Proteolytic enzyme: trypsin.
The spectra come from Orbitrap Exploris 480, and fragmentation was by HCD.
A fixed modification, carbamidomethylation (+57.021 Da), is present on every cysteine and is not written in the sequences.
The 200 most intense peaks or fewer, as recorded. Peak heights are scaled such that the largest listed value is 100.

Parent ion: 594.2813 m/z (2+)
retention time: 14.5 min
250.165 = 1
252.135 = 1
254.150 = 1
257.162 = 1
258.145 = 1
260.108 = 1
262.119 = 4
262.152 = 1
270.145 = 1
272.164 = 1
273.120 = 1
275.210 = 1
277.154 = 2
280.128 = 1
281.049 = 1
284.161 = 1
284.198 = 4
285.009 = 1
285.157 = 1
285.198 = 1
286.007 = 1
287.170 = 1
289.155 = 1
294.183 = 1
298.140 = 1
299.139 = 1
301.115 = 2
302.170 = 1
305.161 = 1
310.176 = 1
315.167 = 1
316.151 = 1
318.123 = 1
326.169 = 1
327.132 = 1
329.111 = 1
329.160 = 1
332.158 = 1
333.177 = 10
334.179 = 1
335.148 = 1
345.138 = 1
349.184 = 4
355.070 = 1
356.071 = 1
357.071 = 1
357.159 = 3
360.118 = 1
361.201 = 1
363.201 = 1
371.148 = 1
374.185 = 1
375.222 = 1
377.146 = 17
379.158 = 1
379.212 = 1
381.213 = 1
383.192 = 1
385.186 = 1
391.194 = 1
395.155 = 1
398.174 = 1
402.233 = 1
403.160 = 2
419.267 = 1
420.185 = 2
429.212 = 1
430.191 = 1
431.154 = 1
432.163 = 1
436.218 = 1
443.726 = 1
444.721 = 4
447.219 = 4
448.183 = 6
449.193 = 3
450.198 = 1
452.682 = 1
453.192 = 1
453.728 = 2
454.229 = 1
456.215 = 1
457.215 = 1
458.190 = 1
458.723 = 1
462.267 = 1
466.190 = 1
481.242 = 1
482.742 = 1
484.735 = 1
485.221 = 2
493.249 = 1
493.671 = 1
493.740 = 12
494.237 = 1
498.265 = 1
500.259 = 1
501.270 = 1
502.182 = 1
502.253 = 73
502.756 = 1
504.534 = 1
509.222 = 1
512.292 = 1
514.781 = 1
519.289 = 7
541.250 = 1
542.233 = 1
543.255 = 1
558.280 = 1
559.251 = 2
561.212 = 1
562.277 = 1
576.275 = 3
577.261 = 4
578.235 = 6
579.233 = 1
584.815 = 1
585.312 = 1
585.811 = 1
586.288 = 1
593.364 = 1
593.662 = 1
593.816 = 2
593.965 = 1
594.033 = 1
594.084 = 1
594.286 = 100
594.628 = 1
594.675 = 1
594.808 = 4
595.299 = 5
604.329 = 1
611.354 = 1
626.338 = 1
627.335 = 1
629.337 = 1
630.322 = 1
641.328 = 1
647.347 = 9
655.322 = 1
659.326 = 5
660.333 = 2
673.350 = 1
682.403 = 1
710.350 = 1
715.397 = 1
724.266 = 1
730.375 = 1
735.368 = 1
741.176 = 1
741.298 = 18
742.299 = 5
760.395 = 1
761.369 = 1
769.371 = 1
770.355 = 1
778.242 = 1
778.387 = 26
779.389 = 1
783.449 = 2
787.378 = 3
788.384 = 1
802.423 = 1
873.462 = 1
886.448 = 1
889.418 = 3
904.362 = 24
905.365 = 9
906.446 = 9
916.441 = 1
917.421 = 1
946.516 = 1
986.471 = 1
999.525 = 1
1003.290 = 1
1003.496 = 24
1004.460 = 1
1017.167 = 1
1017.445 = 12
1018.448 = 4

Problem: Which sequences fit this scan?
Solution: AVIYYENCR [0.99]

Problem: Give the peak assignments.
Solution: y2 (335.148) | y3 (449.193) | y4 (578.235) | y5 (741.298) | y6 (904.362) | y6^2 (452.682) | y7 (1017.445) | y7^2 (509.222) | b3 (284.198) | y2-NH3 (318.123) | y3-NH3 (432.163) | y4-NH3 (561.212) | y5-NH3 (724.266) | b3 isotope (285.198) | y3 isotope (450.198) | y4 isotope (579.233) | y5 isotope (742.299) | y6 isotope (905.365) | y7 isotope (1018.448)

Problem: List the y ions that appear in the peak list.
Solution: y2, y3, y4, y5, y6 and y7.